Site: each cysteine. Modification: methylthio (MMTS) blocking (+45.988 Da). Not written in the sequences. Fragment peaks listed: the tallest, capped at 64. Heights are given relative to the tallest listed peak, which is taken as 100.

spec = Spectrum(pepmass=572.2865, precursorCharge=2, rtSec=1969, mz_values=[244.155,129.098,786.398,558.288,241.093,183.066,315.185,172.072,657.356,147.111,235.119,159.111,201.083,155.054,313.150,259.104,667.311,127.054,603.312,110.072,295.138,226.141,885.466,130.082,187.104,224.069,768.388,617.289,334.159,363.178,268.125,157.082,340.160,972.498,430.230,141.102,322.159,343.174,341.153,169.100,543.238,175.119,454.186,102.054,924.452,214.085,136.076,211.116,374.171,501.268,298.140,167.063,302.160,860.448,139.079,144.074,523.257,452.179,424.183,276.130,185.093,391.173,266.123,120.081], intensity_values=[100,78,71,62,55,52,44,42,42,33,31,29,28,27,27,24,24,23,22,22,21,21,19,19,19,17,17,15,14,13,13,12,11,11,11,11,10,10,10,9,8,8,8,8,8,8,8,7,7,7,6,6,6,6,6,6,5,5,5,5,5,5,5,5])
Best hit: GNSVEVGADAPK
Chance of being right: 0.99
Modified residues: none
Formula: C47H78N14O19
Bonds covered: 8 of 11
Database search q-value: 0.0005
Measured neutral mass: 1142.558 Da
Peak labels:
- 102.05: immonium E
- 147.11: y1
- 172.07: b2
- 241.09: b3-18
- 259.10: b3
- 340.16: b4-18
- 430.23: y4
- 501.27: y5
- 558.29: y6
- 657.36: y7
- 768.39: y8-18
- 786.40: y8
- 885.47: y9
- 972.50: y10

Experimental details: Sample species: Campylobacter jejuni subsp. jejuni 81116. Sample details: strain: 81116; genome: CP000814; material: cells; extract: periplasmic proteins (osmotic shock, TCA precipitation); medium: BHI with 5% fetal bovine serum; time: 16-18 h; setting: microaerobic, 37 °C. Digestion: trypsin. Acquired on Q Exactive.